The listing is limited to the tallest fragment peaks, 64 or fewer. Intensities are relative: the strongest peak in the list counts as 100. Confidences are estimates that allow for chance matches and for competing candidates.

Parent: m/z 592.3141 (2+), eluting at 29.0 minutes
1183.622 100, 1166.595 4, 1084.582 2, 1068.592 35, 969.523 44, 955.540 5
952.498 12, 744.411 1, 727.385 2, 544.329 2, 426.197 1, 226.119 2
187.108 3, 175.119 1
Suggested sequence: DVPQAEVGRGR (secure)
Modified residues: none
Precursor error: +2.6 ppm
Explained intensity: 89%
Bonds covered: 5 of 10
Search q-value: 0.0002
From protein: EP300-interacting inhibitor of differentiation 2 (EID2, Q8N6I1)
Taxon: Homo sapiens
Measured neutral mass: 1182.614 Da
Residues whose order the peaks leave open: P3-Q4, A5-E6, V7-G10
Peaks accounted for:
1183.622 100 = prec, 1166.595 4 = ?, 1084.582 2 = ?, 1068.592 35 = y10, 969.523 44 = y9, 955.540 5 = ?
952.498 12 = ?, 744.411 1 = y7, 727.385 2 = y7-NH3, 544.329 2 = y5, 426.197 1 = int. PQAE, 226.119 2 = int. PQ
187.108 3 = a2, 175.119 1 = y1

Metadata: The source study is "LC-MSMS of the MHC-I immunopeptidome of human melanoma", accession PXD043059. The sample is from Homo sapiens. The sample: extract: MHC class I immunoprecipitated peptides. The peptides were measured without protease digestion. The measurements were made on orbitrap.